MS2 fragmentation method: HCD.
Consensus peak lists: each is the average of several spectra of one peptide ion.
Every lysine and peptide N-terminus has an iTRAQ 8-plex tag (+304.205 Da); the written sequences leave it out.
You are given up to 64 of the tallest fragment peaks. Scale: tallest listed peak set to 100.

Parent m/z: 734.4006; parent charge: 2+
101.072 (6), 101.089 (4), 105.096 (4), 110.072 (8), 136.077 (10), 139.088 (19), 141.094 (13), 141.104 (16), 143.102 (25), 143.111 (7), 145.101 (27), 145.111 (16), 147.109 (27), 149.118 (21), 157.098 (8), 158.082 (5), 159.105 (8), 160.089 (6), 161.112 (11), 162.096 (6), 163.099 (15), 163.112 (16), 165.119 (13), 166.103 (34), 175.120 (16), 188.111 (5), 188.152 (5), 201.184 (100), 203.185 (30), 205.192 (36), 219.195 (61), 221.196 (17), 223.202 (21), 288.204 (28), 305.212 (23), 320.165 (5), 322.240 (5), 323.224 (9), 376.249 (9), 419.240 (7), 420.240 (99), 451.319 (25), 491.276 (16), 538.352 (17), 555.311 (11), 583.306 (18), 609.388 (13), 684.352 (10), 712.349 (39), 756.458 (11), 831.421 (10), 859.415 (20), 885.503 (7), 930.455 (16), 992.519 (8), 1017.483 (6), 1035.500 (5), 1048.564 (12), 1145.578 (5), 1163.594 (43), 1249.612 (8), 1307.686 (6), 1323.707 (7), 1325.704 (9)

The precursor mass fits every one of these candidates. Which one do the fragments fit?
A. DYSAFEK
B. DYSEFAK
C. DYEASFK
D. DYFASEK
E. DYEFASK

(E)
Count the b and y ions that match: 6 for A, 6 for B, 8 for C, 6 for D and 12 for E.

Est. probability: 99%
Fragment ions:
ion	m/z
imm Y	136.077
whole tag	305.212
b1	420.240
y1	451.319
y2	538.352
a2	555.311
b2	583.306
y3	609.388
a3	684.352
b3	712.349
y4	756.458
a4	831.421
b4	859.415
y5	885.503
b5	930.455
b6	1017.483
y6	1048.564